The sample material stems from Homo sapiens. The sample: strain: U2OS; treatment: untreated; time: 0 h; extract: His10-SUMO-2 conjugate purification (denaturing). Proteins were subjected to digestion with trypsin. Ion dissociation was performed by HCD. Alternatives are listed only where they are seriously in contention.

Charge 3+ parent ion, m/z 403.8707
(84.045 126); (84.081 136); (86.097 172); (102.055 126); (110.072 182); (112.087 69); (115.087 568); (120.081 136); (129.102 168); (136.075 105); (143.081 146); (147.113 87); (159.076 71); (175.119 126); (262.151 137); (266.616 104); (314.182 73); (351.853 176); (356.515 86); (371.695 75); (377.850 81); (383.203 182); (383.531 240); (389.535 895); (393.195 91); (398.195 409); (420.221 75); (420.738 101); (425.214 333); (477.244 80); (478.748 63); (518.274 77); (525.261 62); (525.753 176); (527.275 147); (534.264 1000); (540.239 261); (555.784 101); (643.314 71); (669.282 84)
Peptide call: (+43.01)-VNRKEDYSR - 0.99
Formula: C49H80N18O18; Calculated monoisotopic mass: 1208.5898 Da; Mass error: +0.4 ppm; Intensity explained: 56%; Cleavages seen: 7 of 8; Neutral mass: 1208.590 Da; Order not shown by the fragments: R3-K4
Peak annotations:
(84.045 126) = E-H2O immonium; (84.081 136) = K-NH3 immonium; (86.097 172) = ?; (102.055 126) = E immonium; (110.072 182) = ?; (112.087 69) = R-NH3 immonium; (115.087 568) = a1; (120.081 136) = ?; (129.102 168) = ?; (136.075 105) = Y immonium; (143.081 146) = b1; (147.113 87) = ?; (159.076 71) = ?; (175.119 126) = y1; (262.151 137) = y2; (266.616 104) = ?; (314.182 73) = ?; (351.853 176) = ?; (356.515 86) = y8^3; (371.695 75) = ?; (377.850 81) = ?; (383.203 182) = ?; (383.531 240) = ?; (389.535 895) = ?; (393.195 91) = b6^2; (398.195 409) = p-NH3^3; (420.221 75) = ?; (420.738 101) = ?; (425.214 333) = y3; (477.244 80) = y7^2; (478.748 63) = ?; (518.274 77) = ?; (525.261 62) = y8-H2O^2; (525.753 176) = y8-NH3^2; (527.275 147) = ?; (534.264 1000) = y8^2; (540.239 261) = y4; (555.784 101) = ?; (643.314 71) = ?; (669.282 84) = y5